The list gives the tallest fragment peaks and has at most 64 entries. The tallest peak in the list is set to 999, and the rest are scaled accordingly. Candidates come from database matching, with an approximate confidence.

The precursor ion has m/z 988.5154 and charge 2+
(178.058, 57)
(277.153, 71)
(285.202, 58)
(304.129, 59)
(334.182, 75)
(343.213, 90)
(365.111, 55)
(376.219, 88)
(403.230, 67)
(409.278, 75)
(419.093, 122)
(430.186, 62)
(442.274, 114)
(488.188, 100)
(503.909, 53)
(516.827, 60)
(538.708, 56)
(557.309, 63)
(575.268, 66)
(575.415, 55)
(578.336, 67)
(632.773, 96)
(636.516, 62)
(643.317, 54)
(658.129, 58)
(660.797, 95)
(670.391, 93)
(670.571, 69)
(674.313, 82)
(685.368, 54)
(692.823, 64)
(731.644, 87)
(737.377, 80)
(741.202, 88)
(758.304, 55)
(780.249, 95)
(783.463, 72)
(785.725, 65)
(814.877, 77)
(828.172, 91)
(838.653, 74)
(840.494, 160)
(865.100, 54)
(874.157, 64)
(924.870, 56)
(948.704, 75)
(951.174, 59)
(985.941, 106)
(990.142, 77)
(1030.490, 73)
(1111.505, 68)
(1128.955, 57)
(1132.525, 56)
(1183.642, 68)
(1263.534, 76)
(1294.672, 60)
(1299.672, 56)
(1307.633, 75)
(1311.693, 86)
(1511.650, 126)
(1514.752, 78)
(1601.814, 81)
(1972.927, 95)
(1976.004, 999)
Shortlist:
* YLVSAMQQSGAGLLDVPAR - 0.99
Monoisotopic mass: 1975.0197 Da | Error: -1.7 ppm | Matched intensity: 17% | Bonds covered: 10 of 18 | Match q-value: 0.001 | Protein: Oligosaccharyl transferase STT3 N-terminal domain-containing protein (VNG_0005H, Q9HT01) | Species: Halobacterium salinarum | Measured neutral mass: 1975.016 Da | Residues the ladder does not order: Y1-L2, S4-M6, Q8-A11, P17-R19
Annotation:
(178.058, 57) ?
(277.153, 71) b2
(285.202, 58) ?
(304.129, 59) ?
(334.182, 75) ?
(343.213, 90) y3
(365.111, 55) ?
(376.219, 88) b3
(403.230, 67) ?
(409.278, 75) ?
(419.093, 122) ?
(430.186, 62) ?
(442.274, 114) y4
(488.188, 100) ?
(503.909, 53) ?
(516.827, 60) ?
(538.708, 56) ?
(557.309, 63) y5
(575.268, 66) ?
(575.415, 55) ?
(578.336, 67) ?
(632.773, 96) ?
(636.516, 62) ?
(643.317, 54) ?
(658.129, 58) ?
(660.797, 95) ?
(670.391, 93) y6
(670.571, 69) ?
(674.313, 82) ?
(685.368, 54) ?
(692.823, 64) ?
(731.644, 87) ?
(737.377, 80) ?
(741.202, 88) ?
(758.304, 55) ?
(780.249, 95) ?
(783.463, 72) y7
(785.725, 65) ?
(814.877, 77) ?
(828.172, 91) ?
(838.653, 74) ?
(840.494, 160) y8
(865.100, 54) ?
(874.157, 64) ?
(924.870, 56) ?
(948.704, 75) ?
(951.174, 59) ?
(985.941, 106) ?
(990.142, 77) ?
(1030.490, 73) ?
(1111.505, 68) ?
(1128.955, 57) ?
(1132.525, 56) ?
(1183.642, 68) y12
(1263.534, 76) ?
(1294.672, 60) y13-NH3
(1299.672, 56) ?
(1307.633, 75) ?
(1311.693, 86) y13
(1511.650, 126) ?
(1514.752, 78) ?
(1601.814, 81) ?
(1972.927, 95) ?
(1976.004, 999) ?

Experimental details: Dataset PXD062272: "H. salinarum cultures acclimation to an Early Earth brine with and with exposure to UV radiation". This one is from Halobacterium salinarum NRC-1. Sample conditions: strain: NRC-1; material: cell envelope extract; extract: cell envelope proteins, tryptic digest. Digestion protease: trypsin. MS used: maXis.